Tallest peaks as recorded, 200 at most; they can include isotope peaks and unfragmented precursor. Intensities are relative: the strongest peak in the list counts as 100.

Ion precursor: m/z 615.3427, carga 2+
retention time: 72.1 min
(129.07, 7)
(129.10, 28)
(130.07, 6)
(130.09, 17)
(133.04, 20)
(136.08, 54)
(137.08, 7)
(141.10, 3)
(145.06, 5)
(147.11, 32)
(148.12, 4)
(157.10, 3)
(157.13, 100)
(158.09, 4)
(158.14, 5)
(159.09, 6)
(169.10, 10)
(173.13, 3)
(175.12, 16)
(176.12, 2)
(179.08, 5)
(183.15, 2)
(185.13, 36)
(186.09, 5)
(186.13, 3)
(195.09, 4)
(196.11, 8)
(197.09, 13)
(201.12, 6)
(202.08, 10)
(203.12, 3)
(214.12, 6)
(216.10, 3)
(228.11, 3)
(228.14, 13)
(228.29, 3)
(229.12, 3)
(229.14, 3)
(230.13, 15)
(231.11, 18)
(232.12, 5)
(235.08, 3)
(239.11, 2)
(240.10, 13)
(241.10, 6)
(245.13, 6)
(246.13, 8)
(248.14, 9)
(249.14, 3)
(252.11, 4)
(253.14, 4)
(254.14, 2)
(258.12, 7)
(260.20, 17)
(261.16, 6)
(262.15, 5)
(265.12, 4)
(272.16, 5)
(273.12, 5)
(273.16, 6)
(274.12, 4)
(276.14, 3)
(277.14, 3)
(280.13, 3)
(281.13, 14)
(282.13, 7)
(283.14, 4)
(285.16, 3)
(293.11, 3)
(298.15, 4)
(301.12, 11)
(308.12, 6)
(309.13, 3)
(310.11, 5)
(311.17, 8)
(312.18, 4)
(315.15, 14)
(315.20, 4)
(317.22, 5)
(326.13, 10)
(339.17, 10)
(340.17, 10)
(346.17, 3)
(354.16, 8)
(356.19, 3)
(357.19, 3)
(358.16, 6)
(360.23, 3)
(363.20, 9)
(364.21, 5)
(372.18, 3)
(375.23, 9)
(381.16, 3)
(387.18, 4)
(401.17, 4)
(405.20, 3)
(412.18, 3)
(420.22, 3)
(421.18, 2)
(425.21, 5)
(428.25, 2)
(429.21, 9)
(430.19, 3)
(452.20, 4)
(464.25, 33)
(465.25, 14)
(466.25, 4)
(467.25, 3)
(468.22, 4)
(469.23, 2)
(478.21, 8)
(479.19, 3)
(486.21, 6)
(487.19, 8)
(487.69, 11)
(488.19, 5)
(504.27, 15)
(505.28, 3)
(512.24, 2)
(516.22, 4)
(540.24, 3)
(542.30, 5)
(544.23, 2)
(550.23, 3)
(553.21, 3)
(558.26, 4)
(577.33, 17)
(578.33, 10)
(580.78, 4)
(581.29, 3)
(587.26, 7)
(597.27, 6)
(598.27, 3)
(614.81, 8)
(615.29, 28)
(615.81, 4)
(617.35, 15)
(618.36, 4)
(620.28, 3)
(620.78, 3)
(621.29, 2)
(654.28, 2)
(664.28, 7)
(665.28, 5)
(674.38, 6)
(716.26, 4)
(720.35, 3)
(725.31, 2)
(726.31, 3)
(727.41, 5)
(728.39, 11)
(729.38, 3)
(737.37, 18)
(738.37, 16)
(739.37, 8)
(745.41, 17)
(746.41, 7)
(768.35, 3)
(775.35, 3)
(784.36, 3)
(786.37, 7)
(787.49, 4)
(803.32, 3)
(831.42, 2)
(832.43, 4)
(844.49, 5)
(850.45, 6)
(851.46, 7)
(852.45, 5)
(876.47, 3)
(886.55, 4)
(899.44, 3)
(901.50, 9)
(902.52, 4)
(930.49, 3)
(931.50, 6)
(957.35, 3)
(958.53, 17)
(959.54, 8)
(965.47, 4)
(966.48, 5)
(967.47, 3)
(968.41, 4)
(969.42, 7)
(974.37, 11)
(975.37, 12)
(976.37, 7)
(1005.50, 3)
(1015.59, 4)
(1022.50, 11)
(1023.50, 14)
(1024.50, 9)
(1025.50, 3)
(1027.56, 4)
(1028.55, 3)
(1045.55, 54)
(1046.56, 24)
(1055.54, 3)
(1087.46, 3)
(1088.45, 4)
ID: ALSGGVQIEDLK
Estimated probability: 99%
PTMs: none
Calculated mass: 1228.6663 Da
Mass error: +3.7 ppm
Explained intensity: 31%
Cleavages seen: 10 of 11
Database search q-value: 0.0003
Organism: Bombyx mori
Measured neutral mass: 1228.671 Da
Matched peaks: 147.11: y1 | 260.20: y2 | 375.23: y3 | 504.27: y4 | 617.35: y5 | 745.41: y6 | 844.49: y7 | 901.50: y8 | 958.53: y9 | 1045.55: y10 | 185.13: b2 | 272.16: b3 | 129.10: y1-H2O | 130.09: y1-NH3 | 727.41: y6-H2O | 728.39: y6-NH3 | 364.21: y6-H2O^2+ | 311.17: b4-H2O | 157.13: a2 | 202.08: internal SGG | 214.12: internal GGV | 285.16: internal GVQ | 148.12: y1 13C | 158.14: a2 13C | 618.36: y5 13C | 746.41: y6 13C | 959.54: y9 13C | 1046.56: y10 13C

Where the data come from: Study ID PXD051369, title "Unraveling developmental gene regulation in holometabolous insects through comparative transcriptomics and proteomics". The biological source of the sample is Bombyx mori. Experimental condition: material: whole animal; time: egg, freshly laid (white); stage: egg. For digestion, trypsin was used. Measured on Orbitrap Exploris 480 (HCD).